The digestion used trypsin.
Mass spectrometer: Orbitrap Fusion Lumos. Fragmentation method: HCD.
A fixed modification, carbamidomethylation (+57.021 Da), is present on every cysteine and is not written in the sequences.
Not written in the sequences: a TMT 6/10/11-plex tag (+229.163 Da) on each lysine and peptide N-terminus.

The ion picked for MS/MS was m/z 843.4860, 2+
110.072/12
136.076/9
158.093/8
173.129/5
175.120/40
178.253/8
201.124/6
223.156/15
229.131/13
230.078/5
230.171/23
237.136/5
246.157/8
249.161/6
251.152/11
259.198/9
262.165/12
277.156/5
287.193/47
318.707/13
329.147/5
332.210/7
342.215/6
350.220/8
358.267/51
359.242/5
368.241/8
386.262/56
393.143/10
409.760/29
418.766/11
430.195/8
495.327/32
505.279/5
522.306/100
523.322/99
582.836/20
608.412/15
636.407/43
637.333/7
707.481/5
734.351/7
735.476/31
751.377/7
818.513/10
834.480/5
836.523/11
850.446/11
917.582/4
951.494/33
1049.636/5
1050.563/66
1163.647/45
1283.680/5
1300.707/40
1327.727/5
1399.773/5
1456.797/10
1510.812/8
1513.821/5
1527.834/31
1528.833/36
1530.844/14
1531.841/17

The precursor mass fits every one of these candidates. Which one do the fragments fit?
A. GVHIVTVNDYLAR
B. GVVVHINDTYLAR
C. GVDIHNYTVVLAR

Answer: A
Counting the matched b and y ions gives 22 for A, 10 for B and 8 for C.

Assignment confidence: near certain, 99%
Fragment ions:
- 110.072: imm H
- 136.076: imm Y
- 158.093: y1-NH3
- 173.129: int VT-CO
- 175.120: y1
- 201.124: int VT
- 223.156: int HI-CO
- 229.131: y2-NH3
- 230.078: int ND
- 230.171: cleaved tag
- 237.136: int VH
- 246.157: y2
- 249.161: int YL-CO
- 251.152: int HI
- 259.198: a1
- 277.156: int YL
- 287.193: b1
- 329.147: int VND
- 342.215: y3-NH3
- 350.220: int VHI
- 358.267: a2
- 359.242: y3
- 386.262: b2
- 393.143: int NDY
- 409.760: b6-H2O++
- 418.766: b6++
- 430.195: int TVND
- 495.327: a3
- 505.279: y4-NH3
- 522.306: y4
- 523.322: b3
- 582.836: b9++
- 608.412: a4
- 636.407: b4
- 637.333: y5
- 707.481: a5
- 734.351: y6-NH3
- 735.476: b5
- 751.377: y6
- 818.513: b6-H2O
- 834.480: precursor-H2O++
- 836.523: b6
- 850.446: y7
- 917.582: b7-H2O
- 951.494: y8
- 1049.636: b8
- 1050.563: y9
- 1163.647: y10
- 1283.680: y11-NH3
- 1300.707: y11
- 1327.727: b10
- 1399.773: y12